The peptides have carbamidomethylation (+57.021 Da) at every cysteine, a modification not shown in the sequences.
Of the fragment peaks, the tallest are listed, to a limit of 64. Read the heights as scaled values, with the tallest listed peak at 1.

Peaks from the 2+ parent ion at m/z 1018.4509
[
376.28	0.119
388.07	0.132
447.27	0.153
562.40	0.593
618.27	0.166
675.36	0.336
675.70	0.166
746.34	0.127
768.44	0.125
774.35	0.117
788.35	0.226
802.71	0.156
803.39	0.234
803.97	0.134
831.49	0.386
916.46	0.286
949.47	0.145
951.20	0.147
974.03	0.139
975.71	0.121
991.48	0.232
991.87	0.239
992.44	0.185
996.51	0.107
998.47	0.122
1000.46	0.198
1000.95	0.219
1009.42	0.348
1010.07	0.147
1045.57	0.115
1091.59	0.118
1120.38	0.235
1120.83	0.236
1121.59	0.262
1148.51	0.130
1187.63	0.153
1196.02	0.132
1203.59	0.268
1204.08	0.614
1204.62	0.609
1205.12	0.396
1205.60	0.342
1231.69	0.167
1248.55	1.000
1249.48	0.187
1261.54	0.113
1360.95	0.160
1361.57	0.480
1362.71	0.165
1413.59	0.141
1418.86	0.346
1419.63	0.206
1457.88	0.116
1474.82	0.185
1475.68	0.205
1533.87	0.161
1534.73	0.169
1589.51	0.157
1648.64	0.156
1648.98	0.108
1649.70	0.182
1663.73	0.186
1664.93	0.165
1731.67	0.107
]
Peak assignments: 376.28 [y4], 447.27 [y5 +A], 562.40 [y6 +D], 774.35 [y8 +VI], 831.49 [y9 +G], 991.48 [y10 +C], 1120.38 [y11 +E], 1248.55 [y12 +Q], 1418.86 [y14 +GL], 1533.87 [y15 +D], 1648.64 [y16 +D], 388.07 [b3 +NCL], 618.27 [b5 +DD], 788.35 [b7 +GL], 916.46 [b8 +Q], 1045.57 [b9 +E], 1474.82 [b13], 1589.51 [b14 +D], 1731.67 [b16 +AA], 675.36 [y7 or b6], 1361.57 [y13 or b12], 1009.42 [p-H2O^2], 1249.48 [y12 isotope], 1475.68 [b13 isotope], 1534.73 [y15 isotope]
Peptide call: NCLDDGLQECGVIDAATGK - confident, 99%
Molecular formula: C81H134N24O33S2
Monoisotopic mass: 2034.8987 Da
Explained intensity: 46%
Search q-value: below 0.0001
Measured neutral mass: 2034.887 Da
Residues whose order the peaks leave open: N1-L3, G6-L7, V12-I13, T17-K19

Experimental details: Sample organism: Prymnesium parvum. Sample conditions: strain: 12B1; material: lyophilized cell pellet; extract: tryptic peptides (urea/SDS lysate). The proteins underwent trypsin digestion. MS2 spectra: CID, acquired on Orbitrap Fusion. The fragment scans are low resolution (about ±0.5 m/z).